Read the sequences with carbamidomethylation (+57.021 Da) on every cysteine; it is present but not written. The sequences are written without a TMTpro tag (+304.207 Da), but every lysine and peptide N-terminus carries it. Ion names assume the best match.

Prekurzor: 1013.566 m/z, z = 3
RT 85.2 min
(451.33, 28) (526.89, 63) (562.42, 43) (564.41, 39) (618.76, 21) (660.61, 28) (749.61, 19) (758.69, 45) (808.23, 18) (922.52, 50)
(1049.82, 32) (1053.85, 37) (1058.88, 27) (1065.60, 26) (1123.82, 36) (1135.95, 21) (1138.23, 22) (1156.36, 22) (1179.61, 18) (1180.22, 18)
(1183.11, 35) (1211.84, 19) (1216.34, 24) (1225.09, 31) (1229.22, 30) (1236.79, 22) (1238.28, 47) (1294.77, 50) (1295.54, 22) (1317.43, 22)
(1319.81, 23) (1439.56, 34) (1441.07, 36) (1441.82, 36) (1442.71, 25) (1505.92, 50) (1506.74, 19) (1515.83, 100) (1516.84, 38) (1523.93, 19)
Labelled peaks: {"y1": 451.33, "y2": 564.41, "y6": 922.52, "y7": 1053.85, "y9": 1319.81, "y9²⁺": 660.61, "y11": 1515.83, "y11²⁺": 758.69, "y12²⁺": 808.23, "y21²⁺": 1225.09, "y23²⁺": 1317.43, "b9": 1123.82, "b10": 1236.79, "b13": 1523.93, "b18²⁺": 1058.88, "b20²⁺": 1138.23, "b22²⁺": 1238.28, "b23²⁺": 1294.77, "y21-H2O²⁺": 1216.34, "b21-H2O²⁺": 1179.61, "b22-H2O²⁺": 1229.22, "a3": 562.42, "y11 isotope": 1516.84}
Likeliest peptide: TAIGSFNGALSTVPVHEMGTTVIK
Confidence in the match: secure, 99%
Mods: only the fixed ones; Calculated monoisotopic mass: 3037.6767 Da; Cleavages seen: 12 of 23; Measured neutral mass: 3037.676 Da; Order taken from the database: A2-I3, G4-A9, S11-T12, P14-V15, H16-E17, G19-T20, T21-V22

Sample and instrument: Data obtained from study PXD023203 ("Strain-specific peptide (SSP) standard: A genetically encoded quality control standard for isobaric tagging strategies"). organism=Mus musculus. Conditions of this sample: material: liver; mixed channels: liver from 8 mouse strains (129S1/SvImJ, A/J, C57BL/6J, CAST/EiJ, NOD/ShiLtJ, NZO/HlLtJ, PWK/PhJ, WSB/EiJ). For digestion, trypsin was used. The peptide ions were fragmented by CID; the mass spectrometer was Orbitrap Eclipse. Fragment m/z values are accurate only to about 0.5.